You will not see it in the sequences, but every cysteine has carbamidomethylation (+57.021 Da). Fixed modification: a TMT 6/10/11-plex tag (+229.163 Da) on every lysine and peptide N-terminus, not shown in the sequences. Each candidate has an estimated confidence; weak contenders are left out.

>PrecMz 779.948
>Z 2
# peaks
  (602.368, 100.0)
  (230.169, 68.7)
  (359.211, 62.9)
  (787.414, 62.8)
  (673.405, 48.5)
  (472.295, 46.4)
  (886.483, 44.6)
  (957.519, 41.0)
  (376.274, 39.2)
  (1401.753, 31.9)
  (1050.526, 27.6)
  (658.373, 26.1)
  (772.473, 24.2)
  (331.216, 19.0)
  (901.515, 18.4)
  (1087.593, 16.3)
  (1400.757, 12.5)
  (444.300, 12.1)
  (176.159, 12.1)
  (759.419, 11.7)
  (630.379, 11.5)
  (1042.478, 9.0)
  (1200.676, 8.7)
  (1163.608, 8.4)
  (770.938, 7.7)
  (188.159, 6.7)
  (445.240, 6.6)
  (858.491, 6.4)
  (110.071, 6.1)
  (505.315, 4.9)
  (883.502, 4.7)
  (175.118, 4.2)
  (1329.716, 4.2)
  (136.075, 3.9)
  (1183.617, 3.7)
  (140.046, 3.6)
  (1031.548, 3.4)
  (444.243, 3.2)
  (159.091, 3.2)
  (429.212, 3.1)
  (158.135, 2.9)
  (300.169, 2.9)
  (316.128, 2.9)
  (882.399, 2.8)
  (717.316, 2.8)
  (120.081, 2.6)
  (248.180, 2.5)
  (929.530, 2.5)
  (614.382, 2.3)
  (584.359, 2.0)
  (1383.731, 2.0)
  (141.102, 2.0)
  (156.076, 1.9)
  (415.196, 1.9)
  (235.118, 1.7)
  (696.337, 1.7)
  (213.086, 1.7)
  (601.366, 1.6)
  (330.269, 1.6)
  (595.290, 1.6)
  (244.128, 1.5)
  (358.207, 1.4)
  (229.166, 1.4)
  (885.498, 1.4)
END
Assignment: ELWEVAPEK
Match confidence: secure
Alternatives: none found
Mods: only the fixed ones | Chemical formula: C67[13C]8H117N13[15N]2O20 | Calculated mass: 1557.8808 Da | Backbone bonds with an ion: 8 of 8 | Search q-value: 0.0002 | Protein's organism: Nematostella vectensis | Observed mass: 1557.881 Da | Order not shown by the fragments: none
Interpreted peaks:
159.09: imm W
230.17: intact tag
300.17: LW internal
316.13: WE internal
331.22: a1
359.21: b1
376.27: y1
415.20: WEV internal
429.21: LWE internal
444.30: a2
472.30: b2
505.32: y2
584.36: y3-H2O
602.37: y3
630.38: a3
658.37: b3
673.41: y4
759.42: a4
770.94: precursor-H2O++
772.47: y5
787.41: b4
858.49: a5
883.50: y6-H2O
886.48: b5
901.52: y6
929.53: a6
957.52: b6
1087.59: y7
1183.62: b8
1200.68: y8

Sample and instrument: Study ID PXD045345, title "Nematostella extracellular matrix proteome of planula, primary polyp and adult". The material is from Nematostella vectensis. The sample: material: decellularized mesoglea (extracellular matrix). Digestion of the proteins employed trypsin. The measurements were made on Q Exactive.